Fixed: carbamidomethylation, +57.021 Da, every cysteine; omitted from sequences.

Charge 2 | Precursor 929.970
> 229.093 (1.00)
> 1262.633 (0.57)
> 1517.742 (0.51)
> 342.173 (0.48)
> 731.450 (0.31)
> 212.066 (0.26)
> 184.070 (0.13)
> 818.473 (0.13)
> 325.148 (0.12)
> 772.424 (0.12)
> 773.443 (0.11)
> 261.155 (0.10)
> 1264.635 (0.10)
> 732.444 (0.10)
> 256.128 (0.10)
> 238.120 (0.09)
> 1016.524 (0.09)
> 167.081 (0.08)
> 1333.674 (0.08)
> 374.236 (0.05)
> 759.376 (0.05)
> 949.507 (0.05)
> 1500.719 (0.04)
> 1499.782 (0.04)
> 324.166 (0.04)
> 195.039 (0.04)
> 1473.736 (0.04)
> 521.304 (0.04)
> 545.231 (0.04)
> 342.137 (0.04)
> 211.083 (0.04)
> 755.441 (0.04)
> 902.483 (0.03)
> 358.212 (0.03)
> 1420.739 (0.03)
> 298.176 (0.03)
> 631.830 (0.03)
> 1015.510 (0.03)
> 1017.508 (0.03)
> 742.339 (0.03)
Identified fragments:
m/z 211.083: b2-H2O
m/z 212.066: b2-NH3
m/z 229.093: b2
m/z 256.128: internal-PSA
m/z 261.155: y2
m/z 298.176: internal-LPS
m/z 324.166: b3-H2O
m/z 325.148: b3-NH3
m/z 342.173: b3
m/z 358.212: internal-PLF
m/z 374.236: y3
m/z 521.304: y4
m/z 631.830: y11++
m/z 731.450: y6
m/z 759.376: y14++
m/z 818.473: y7
m/z 949.507: y8
m/z 1262.633: y11
m/z 1333.674: y12
m/z 1420.739: y13
m/z 1499.782: y14-H2O
m/z 1500.719: y14-NH3
m/z 1517.742: y14
First choice: NNLPSAPSEMSPLFLNK - secure
PTMs: none
Theoretical neutral mass: 1857.9295 Da
Bond coverage: 11 of 16
Organism: Saccharomyces cerevisiae

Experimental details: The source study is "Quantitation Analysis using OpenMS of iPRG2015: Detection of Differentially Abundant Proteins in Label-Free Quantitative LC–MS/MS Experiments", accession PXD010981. Species sampled: Saccharomyces cerevisiae. Benchmark study testing how statistical analysis affects the detection of differentially abundant proteins in label-free LC-MS/MS. Four samples with a constant yeast tryptic digest background were spiked with six proteins at different known amounts, and each sample was analysed in three acquisitions. This project holds the OpenMS analysis exported to mzTab. Sample conditions: strain: S288c (ATCC 204508); material: tryptic digest of whole cells with spiked-in protein digests; spike-in mixture: sample 1. Proteins were cut into peptides with trypsin. The spectra come from Q Exactive, and fragmentation was by HCD.